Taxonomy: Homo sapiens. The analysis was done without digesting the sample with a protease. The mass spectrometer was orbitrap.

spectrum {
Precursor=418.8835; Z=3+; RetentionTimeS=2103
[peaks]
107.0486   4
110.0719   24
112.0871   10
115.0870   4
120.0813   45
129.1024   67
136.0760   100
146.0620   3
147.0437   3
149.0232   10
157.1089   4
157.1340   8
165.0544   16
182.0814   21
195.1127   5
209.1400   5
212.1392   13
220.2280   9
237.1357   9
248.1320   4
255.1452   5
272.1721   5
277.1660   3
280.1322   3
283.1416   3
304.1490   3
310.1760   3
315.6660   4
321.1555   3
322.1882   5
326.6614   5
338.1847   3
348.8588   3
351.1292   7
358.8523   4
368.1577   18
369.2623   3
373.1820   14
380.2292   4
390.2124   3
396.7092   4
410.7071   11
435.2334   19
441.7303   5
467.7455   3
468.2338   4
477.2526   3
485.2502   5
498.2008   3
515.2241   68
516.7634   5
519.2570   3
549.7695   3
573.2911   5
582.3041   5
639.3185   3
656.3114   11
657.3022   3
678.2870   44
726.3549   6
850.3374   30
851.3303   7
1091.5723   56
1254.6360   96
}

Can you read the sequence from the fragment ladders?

Charge 3+ and m/z 418.8835 put the neutral mass of the precursor at 1253.629 Da.

In the y series, reading runs from the C-terminus and begins at water plus a proton (19.018):
y1 182.0814: +163.0636 = Y
y2 338.1847: +156.1033 = R
y3 435.2334: +97.0487 = P
y4 582.3041: +147.0707 = F
y5 639.3185: +57.0144 = G
y6 726.3549: +87.0364 = S
The gap from the last y ion to the whole peptide (MH+) is 528.28, which corresponds to a gap (residues unknown)

What the steps support is (528.28 Da)SGFPRY; they leave the rest open.

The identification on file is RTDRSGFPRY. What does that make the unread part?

Gap 528.28 -> RTDR (528.277)
The peptide's calculated mass is 1253.627 Da.

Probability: 0.99
Fragment matches:
  182.0814 y1
  338.1847 y2
  435.2334 y3
  582.3041 y4
  639.3185 y5
  726.3549 y6
  441.7303 y7(2+)
  549.7695 y9(2+)
  373.1820 b3
  410.7071 b7(2+)
  321.1555 y2-17
  283.1416 y4-17(2+)
  656.3114 b6-17
  1254.6360 parent
  112.0871 imm(R-17)
  120.0813 imm(F)
  136.0760 imm(Y)